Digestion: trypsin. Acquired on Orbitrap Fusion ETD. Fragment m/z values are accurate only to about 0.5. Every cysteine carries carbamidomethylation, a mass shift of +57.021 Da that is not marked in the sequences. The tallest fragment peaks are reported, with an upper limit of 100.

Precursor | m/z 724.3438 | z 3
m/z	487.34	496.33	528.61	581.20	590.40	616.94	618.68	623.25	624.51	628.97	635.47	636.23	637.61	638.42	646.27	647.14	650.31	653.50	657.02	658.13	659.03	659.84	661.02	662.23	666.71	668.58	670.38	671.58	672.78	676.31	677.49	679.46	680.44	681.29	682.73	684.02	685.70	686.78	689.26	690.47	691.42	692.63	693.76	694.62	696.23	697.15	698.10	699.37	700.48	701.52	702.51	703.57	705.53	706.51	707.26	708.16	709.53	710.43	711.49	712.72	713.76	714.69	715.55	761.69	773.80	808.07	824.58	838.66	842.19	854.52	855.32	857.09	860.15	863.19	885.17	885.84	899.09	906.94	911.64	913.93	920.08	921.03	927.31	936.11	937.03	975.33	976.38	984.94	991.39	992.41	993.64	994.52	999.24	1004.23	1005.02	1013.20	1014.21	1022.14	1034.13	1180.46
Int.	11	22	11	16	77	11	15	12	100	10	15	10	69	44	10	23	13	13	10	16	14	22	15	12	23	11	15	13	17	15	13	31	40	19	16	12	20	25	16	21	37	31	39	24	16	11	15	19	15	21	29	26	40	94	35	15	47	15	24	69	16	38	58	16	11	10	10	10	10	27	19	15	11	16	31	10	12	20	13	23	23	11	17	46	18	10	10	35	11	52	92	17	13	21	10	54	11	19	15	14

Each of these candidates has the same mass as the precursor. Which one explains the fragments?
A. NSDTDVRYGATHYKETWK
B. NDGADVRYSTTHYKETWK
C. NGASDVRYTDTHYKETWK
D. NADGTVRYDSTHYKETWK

The answer is D. How many b and y ions does each candidate match? 10 for A, 9 for B, 12 for C and 14 for D.

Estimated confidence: almost certain
Fragment annotation: 624.51 -> y15+++; 993.64 -> y16++; 590.40 -> y9++; 1013.20 -> b17++; 992.41 -> b9; 936.11 -> y15++; 691.42 -> y5; 854.52 -> y6; 920.08 -> b16++; 857.09 -> y13++; 1180.46 -> b11